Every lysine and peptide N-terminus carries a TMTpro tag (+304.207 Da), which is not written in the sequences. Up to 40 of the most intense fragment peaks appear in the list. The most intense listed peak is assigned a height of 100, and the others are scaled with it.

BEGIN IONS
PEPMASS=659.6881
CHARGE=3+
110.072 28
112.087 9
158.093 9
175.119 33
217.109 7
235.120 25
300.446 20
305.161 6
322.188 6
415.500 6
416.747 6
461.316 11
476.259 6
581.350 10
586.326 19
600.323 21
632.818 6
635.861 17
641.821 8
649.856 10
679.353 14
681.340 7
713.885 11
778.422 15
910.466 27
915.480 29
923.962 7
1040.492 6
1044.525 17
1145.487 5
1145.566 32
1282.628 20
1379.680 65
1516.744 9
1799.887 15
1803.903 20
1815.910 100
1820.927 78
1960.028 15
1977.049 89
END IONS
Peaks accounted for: 175.12 -> y1 +R, 322.19 -> y2 +F, 679.35 -> y5 +QQT, 778.42 -> y6 +V, 915.48 -> y7 +H, 1044.53 -> y8 +E, 1145.57 -> y9 +T, 1282.63 -> y10 +H, 641.82 -> y10^2, 1379.68 -> y11 +P, 1516.74 -> y12 +H, 461.32 -> b1 +R, 416.75 -> b4^2 +HPH, 600.32 -> b7^2 +TEH, 649.86 -> b8^2 +V, 713.89 -> b9^2 +Q, 158.09 -> y1-17, 305.16 -> y2-17, 632.82 -> y10-18^2, 681.34 -> y11-18^2, 581.35 -> b2-17, 1977.05 -> p, 235.12 -> HP internal, 110.07 -> H immonium, 112.09 -> R-17 immonium
Plausible peptides: {"RHPHTEHVQQTFR": "high"}
Mass error: +0.6 ppm; Matched intensity: 59%; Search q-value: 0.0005; Source protein: Heat shock protein beta-7 (HSPB7, Q9UBY9); Protein positions: 153-165; Residues whose order the peaks leave open: Q10-T11

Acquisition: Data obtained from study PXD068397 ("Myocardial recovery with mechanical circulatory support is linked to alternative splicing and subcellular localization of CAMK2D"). Organism of origin: Homo sapiens. Proteolytic enzyme: trypsin. Acquired on Q Exactive HF-X. The software merged each recognised isotope cluster into one peak at charge 1.